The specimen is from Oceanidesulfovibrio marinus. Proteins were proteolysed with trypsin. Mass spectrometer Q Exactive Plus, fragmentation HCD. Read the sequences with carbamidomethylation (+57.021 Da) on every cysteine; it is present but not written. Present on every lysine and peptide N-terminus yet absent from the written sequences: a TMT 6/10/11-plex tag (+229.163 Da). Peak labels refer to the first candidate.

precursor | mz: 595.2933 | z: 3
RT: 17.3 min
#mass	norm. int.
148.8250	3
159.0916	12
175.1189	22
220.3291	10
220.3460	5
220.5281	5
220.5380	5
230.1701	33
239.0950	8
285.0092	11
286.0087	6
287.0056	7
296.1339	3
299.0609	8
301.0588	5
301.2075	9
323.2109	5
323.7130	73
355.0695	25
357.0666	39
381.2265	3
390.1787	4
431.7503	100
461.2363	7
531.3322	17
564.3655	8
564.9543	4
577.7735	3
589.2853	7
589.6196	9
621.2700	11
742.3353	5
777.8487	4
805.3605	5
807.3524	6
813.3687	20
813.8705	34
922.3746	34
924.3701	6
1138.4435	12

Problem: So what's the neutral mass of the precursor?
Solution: Neutral mass: 1782.858 Da; formula: (m/z − 1.00728) × 3.

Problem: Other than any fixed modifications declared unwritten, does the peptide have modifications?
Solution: No modification to report.

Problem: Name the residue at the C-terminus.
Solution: Arginine (R)

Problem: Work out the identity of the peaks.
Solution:
mz,ion
159.0916,immonium W
175.1189,y1
230.1701,whole tag
301.2075,b1
323.7130,y3++
381.2265,y4++
431.7503,y5++
461.2363,b2
589.2853,prec-H2O+++
589.6196,prec-NH3+++
621.2700,b3
742.3353,y9++
807.3524,b4
922.3746,b5
1138.4435,b7

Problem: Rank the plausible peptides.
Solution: ACCWDTDNKR
Certainty: 99%
Close rivals: none in contention

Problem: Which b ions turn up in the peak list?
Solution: b1, b2, b3, b4, b5 and b7.

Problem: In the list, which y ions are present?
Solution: y1, y3, y4, y5 and y9.

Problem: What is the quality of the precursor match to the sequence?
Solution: The deviation from the calculated m/z of 595.2922 is +1.9 ppm.